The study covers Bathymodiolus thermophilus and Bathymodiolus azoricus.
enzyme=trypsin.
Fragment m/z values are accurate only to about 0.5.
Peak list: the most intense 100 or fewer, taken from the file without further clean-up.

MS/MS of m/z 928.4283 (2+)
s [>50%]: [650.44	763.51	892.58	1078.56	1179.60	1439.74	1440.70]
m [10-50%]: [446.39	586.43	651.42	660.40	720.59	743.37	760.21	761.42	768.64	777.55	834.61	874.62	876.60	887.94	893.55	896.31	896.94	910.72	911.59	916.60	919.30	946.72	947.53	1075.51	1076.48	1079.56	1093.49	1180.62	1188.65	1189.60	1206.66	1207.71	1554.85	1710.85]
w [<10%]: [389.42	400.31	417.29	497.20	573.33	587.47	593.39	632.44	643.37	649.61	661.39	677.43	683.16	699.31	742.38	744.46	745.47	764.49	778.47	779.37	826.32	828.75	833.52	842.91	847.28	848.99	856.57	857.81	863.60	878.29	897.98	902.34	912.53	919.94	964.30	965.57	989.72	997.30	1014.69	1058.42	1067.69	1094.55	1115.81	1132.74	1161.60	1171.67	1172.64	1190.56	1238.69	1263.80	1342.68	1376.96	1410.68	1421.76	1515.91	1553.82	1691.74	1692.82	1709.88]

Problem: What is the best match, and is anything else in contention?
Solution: TSNNPYTWEIGM[+15.9949]GELK
Match probability: 0.99

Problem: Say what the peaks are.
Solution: y8 (892.58) | y12 (1439.74) | y6 (650.44) | y9 (1078.56) | y10 (1179.60) | y7 (763.51) | y12 isotope (1440.70) | y9 isotope (1079.56) | y8 isotope (893.55) | b10 (1206.66) | y12²⁺ (720.59) | y10 isotope (1180.62) | b10-NH3 (1189.60) | parent-H2O²⁺ (919.30) | b8-NH3 (947.53) | y6 isotope (651.42) | b9-NH3 (1076.48) | b9 (1093.49) | b9-H2O (1075.51) | b6-NH3 (660.40) | y4 (446.39) | y14²⁺ (834.61) | b7-NH3 (761.42) | b10 isotope (1207.71) | y13²⁺ (777.55) | b10-H2O (1188.65) | b4 (417.29) | b6 (677.43) | y10-H2O (1161.60) | b12 (1410.68) | y12-H2O (1421.76) | b15 (1709.88) | b10-NH3 isotope (1190.56) | y11 (1342.68) | y5 (593.39) | b15-NH3 (1692.82) | b4-NH3 (400.31) | b9 isotope (1094.55) | b5-NH3 (497.20) | y7 isotope (764.49) | y13 (1553.82) | y6-H2O (632.44) | b6-NH3 isotope (661.39) | b15-H2O (1691.74) | y3 (389.42)